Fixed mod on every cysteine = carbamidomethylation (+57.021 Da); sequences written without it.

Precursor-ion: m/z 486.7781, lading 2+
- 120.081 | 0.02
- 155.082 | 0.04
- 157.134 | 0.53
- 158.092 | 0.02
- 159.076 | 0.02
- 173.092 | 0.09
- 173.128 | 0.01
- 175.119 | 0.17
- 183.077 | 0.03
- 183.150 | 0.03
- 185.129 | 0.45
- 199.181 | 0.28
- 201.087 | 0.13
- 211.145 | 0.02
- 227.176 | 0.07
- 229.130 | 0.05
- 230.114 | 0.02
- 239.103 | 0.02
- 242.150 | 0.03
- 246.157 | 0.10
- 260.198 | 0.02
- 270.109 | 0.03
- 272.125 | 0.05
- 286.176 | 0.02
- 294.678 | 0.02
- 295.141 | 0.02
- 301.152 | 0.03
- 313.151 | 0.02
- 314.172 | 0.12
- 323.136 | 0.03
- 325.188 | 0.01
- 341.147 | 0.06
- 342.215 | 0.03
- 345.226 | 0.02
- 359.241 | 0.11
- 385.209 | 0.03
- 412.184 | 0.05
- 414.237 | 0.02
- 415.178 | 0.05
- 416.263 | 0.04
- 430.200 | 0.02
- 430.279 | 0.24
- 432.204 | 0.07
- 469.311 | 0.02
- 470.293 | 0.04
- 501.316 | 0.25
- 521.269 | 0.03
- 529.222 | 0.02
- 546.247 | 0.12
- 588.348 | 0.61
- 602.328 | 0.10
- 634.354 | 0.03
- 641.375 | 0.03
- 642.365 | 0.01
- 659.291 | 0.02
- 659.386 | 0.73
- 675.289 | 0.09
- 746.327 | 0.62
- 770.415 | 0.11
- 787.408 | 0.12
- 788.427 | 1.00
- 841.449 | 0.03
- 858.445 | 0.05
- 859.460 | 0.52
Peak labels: y1 +R (175.119) | y2 +A (246.157) | y3 +I (359.241) | y4 +A (430.279) | y5 +A (501.316) | y6 +S (588.348) | y6++ (294.678) | y7 +A (659.386) | y8 +E (788.427) | y9 +A (859.460) | b2 +LA (185.129) | b3 +E (314.172) | b4 +A (385.209) | y1-NH3 (158.092) | y2-NH3 (229.130) | y3-NH3 (342.215) | y7-H2O (641.375) | y7-NH3 (642.365) | y8-H2O (770.415) | y9-H2O (841.449) | a2 (157.134) | a3 (286.176) | internal AS (159.076) | internal AE-CO (173.092) | internal AE-H2O (183.077) | internal AE (201.087) | internal ASA (230.114) | internal AEA (272.125) | internal ASAA (301.152)
Candidate peptides:
* LAEASAAIAR (prob. 99%)
Elemental formula: C41H73N13O14
Theoretical neutral mass: 971.5400 Da
Precursor error: +1.7 ppm
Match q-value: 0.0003
Protein: Copper-sensing transcriptional repressor RicR (ricR, O07434)
Protein positions: 83-92
Organism: Mycobacterium tuberculosis
Precursor neutral mass: 971.542 Da
Probable co-eluting peptide: LAGQGEAGLR, 2+, precursor 486.27. Ions: b3 (242.150) | y3 (345.226) | y4 (416.263) | y6 (602.328) | y8 (787.408) | y9 (858.445)

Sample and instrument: The analysed material came from Mycobacterium tuberculosis H37Rv. The protease used was trypsin. The mass spectrometer used for acquisition was Orbitrap Eclipse.